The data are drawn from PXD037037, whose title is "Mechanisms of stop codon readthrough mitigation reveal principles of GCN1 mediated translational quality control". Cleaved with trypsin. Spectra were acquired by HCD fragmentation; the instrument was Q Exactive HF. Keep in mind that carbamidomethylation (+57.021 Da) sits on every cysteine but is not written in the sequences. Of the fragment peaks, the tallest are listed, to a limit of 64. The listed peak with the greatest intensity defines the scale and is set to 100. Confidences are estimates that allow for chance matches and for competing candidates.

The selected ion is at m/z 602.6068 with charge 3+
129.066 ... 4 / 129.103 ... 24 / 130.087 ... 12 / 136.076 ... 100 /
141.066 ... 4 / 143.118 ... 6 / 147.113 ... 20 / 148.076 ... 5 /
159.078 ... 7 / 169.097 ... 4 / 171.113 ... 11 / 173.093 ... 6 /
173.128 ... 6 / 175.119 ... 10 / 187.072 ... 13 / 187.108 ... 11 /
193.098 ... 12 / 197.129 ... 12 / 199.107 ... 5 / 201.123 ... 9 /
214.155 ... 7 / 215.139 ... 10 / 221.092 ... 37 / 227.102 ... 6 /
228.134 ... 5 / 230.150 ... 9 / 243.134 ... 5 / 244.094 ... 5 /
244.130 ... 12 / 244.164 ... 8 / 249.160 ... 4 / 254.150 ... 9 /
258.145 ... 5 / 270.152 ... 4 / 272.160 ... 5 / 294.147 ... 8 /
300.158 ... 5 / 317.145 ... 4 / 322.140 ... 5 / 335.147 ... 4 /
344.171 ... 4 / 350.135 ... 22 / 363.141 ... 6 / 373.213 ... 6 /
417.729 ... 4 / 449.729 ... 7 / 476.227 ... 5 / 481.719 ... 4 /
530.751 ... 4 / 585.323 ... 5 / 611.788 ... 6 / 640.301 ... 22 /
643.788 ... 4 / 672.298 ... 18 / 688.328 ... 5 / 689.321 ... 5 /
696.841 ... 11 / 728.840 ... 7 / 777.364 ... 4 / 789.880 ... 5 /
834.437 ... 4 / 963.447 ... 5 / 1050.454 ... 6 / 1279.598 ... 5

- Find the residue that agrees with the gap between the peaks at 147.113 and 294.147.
  Gap 147.034: methionine (M) with oxidation, residue mass 147.035.

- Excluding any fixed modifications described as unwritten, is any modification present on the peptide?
  Modified: yes (oxidation on M15).

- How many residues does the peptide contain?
  Its length is 16 residues.

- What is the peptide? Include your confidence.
  YGELGGESDVRDAYM(+15.99)K
Est. probability: 99%

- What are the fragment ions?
  136.076  imm(Y)
221.092  b2
129.103  y1-18
350.135  b3
640.301  y12-64^2+
147.113  y1
672.298  y12^2+
187.072  internal-GE
130.087  y1-17
193.098  a2
171.113  internal-LG
696.841  y13-64^2+
215.139  internal-EL-28
230.150  y2-64
294.147  y2
728.840  y13^2+
159.078  internal-GE-28
449.729  y7^2+
143.118  internal-LG-28
611.788  y11-64^2+
300.158  internal-GEL
243.134  internal-EL
244.094  internal-GGE
322.140  y5^2+
1279.598  y12-64
228.134  internal-LGG
417.729  y7-64^2+
643.788  y11^2+